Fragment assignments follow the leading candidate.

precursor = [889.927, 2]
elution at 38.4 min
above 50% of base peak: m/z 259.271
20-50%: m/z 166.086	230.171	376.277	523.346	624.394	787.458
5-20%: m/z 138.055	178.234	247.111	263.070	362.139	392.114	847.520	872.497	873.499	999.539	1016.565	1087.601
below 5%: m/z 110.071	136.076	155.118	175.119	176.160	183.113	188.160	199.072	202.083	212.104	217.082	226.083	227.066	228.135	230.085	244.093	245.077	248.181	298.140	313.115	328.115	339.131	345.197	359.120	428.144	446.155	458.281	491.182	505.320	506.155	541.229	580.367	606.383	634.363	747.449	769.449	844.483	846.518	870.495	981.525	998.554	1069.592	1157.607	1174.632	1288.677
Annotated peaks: 136.076 [imm Y] | 183.113 [b2-CH4SO] | 230.171 [tag ion] | 247.111 [b2] | 298.140 [b3-CH4SO] | 359.120 [internal DEN] | 362.139 [b3] | 376.277 [y1] | 392.114 [internal M[Oxidation]DE] | 446.155 [internal DENS] | 491.182 [b4] | 506.155 [internal M[Oxidation]DEN] | 523.346 [y2] | 541.229 [b5-CH4SO] | 606.383 [y3-H2O] | 624.394 [y3] | 769.449 [y4-H2O] | 787.458 [y4] | 870.495 [y5-H2O] | 998.554 [y6-H2O] | 999.539 [y6-NH3] | 1016.565 [y6] | 1069.592 [y7-H2O] | 1087.601 [y7] | 1157.607 [y8-NH3] | 1174.632 [y8] | 1288.677 [y9]
Candidate peptides:
- VM[Oxidation]DENSAQTYTFK[TMT6plex] [99%]
PTMs: oxidation on M2 and a TMT 6/10/11-plex tag on K13 | Theoretical neutral mass: 1777.8396 Da | Share of listed intensity explained: 50% | Protein: Dihydrolipoyl dehydrogenase (pdhD, P21880) | Location: 129-141 | Taxon: Bacillus subtilis

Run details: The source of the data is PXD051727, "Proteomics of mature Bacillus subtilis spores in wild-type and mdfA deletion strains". Species sampled: Bacillus subtilis PY79. The sample: strain: PY79; material: mature spores; extract: high pH reversed-phase peptide fraction; fraction: 1. Peptides were generated by digestion with trypsin. Source instrument: Orbitrap Fusion.